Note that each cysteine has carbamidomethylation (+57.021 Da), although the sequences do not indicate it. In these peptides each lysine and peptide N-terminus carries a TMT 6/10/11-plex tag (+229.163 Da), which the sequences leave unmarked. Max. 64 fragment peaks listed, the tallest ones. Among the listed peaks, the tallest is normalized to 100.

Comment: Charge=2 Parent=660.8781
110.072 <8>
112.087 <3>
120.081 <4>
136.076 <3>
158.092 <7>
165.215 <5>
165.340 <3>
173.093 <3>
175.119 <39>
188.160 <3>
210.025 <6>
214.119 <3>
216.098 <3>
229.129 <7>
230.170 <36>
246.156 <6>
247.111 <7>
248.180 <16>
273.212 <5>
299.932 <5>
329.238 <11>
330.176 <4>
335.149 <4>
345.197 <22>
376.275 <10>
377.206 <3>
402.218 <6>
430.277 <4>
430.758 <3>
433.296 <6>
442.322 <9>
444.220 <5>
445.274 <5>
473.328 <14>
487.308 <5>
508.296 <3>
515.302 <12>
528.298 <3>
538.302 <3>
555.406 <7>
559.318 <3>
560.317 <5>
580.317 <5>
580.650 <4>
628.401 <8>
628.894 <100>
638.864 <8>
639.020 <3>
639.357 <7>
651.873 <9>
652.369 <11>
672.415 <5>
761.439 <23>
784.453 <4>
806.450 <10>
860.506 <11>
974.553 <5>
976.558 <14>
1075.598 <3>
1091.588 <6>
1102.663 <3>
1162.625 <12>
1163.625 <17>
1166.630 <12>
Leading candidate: DGLFVVNTAR - high
Chemical formula: C56[13C]4H98N15[15N]O17 | Calculated monoisotopic mass: 1319.7400 Da | Precursor error: +1.2 ppm | Cleavages seen: 8 of 9 | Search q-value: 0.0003 | Species: Oceanidesulfovibrio marinus | Observed mass: 1319.742 Da | Residues the ladder does not order: F4-V5
Ion assignments: 112.087 (Imm-R-NH3); 120.081 (Imm-F); 158.092 (y1-NH3); 175.119 (y1); 229.129 (y2-NH3); 230.170 (intact tag); 246.156 (y2); 330.176 (y3-NH3); 345.197 (b1); 402.218 (b2); 444.220 (y4-NH3); 487.308 (a3); 515.302 (b3); 560.317 (y5); 651.873 (precursor-H2O²⁺); 652.369 (precursor-NH3²⁺); 761.439 (b5); 806.450 (y7); 860.506 (b6); 974.553 (b7); 976.558 (y9); 1075.598 (b8)

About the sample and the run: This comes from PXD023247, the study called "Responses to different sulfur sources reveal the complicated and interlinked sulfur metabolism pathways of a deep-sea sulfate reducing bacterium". The sample under study is from Oceanidesulfovibrio marinus. Conditions of this sample: run type: fraction series; strain: CS1; material: cells. Cleavage enzyme: trypsin. For these measurements the instrument was Q Exactive Plus and fragmentation was done by HCD.